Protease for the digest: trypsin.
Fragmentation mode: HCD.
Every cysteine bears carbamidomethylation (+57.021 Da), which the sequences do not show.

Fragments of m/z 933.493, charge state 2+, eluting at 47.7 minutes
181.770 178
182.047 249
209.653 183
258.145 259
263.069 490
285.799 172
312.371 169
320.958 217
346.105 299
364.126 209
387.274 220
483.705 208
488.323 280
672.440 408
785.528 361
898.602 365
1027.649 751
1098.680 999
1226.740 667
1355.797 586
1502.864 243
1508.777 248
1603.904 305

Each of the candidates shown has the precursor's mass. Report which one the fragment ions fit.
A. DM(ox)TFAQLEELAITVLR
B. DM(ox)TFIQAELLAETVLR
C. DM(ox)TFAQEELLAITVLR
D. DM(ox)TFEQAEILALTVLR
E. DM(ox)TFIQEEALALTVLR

(D)

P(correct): 99%
Fragment annotation: y10 1098.680, y9 1027.649, y11 1226.740, y12 1355.797, b2 263.069, y6 672.440, y8 898.602, y7 785.528, y14 1603.904, b3-H2O 346.105, y4 488.323, y13 1502.864, y3 387.274